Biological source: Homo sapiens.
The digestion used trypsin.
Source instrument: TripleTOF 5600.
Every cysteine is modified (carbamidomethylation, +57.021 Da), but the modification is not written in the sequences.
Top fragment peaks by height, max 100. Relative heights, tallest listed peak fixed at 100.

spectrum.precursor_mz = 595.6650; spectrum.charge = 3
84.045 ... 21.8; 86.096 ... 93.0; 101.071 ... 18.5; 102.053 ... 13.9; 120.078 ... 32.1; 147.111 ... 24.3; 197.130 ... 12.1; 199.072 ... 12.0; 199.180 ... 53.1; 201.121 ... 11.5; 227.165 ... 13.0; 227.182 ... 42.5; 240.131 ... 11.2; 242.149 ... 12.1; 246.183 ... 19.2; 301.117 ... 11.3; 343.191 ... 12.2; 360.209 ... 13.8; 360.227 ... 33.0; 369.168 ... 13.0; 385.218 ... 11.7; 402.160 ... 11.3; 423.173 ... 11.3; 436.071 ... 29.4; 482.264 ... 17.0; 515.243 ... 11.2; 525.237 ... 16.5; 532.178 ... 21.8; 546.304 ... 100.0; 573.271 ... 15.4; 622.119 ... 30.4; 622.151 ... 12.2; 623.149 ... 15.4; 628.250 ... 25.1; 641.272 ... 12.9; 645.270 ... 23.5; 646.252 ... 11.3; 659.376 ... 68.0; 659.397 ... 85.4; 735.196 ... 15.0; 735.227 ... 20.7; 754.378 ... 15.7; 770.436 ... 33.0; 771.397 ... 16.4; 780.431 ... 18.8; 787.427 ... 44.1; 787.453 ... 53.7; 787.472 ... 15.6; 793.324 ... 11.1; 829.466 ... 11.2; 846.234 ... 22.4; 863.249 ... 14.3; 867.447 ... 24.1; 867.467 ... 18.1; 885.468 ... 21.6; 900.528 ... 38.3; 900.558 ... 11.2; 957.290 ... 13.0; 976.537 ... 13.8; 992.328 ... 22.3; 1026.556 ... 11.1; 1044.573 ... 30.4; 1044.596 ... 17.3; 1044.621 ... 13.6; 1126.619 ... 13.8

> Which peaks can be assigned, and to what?
84.045 imm E-H2O | 86.096 imm L/I | 101.071 imm Q | 147.111 y1 | 199.180 a2 | 242.149 LQ internal | 246.183 y2 | 343.191 y3-NH3 | 360.227 y3 | 546.304 y4 | 659.397 y5 | 771.397 y14-NH3 2+ | 780.431 b8-H2O | 787.453 y6 | 867.467 b9-H2O | 885.468 b9 | 900.528 y7 | 1026.556 y9-H2O | 1044.573 y9 | 1126.619 b11

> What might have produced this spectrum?
ILLGSEQGSLQLWNVK [0.99]